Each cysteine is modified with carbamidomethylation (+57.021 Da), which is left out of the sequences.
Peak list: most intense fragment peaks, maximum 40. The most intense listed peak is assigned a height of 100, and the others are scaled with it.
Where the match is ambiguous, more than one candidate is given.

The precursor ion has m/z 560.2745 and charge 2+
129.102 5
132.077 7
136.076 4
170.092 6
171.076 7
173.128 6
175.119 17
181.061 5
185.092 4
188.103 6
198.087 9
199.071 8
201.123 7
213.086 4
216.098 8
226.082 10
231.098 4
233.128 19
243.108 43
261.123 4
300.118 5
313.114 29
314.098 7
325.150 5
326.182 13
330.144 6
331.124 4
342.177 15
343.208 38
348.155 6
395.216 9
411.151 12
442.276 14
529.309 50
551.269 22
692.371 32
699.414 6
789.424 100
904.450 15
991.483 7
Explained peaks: 175.12 y1 +R, 343.21 y3 +PA, 442.28 y4 +V, 529.31 y5 +S, 692.37 y6 +Y, 789.42 y7 +P, 395.22 y7^2, 904.45 y8 +D, 991.48 y9 +S, 216.10 b2 +QS, 331.12 b3 +D, 326.18 y3-NH3, 198.09 b2-H2O, 199.07 b2-NH3, 313.11 b3-H2O, 314.10 b3-NH3, 411.15 b4-NH3, 188.10 a2, 551.27 parent-H2O^2, 185.09 internal DP-CO, 213.09 internal DP, 233.13 internal PY-CO, 261.12 internal PY, 300.12 internal SDP, 330.14 internal PYS-H2O, 348.16 internal PYS, 136.08 imm. Y
Sequence: QSDPYSVPAR
How sure: 0.99
Close rivals: nothing close
Elemental formula: C48H74N14O17
Calculated mass: 1118.5356 Da
Mass error: -1.1 ppm
Bond coverage: 8 of 9
Taxon: Homo sapiens
Precursor neutral mass: 1118.534 Da

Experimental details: Sample species: Homo sapiens. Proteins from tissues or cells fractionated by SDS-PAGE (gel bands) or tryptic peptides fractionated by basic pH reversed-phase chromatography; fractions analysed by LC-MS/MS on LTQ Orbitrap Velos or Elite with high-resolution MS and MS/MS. The sample: clinical group: histologically normal; time: adult; material: urinary bladder; extract: basic reversed-phase peptide fractionation; method: basic reversed-phase fractionation, LTQ Orbitrap Elite; fraction: 16. The fragmentation method was HCD.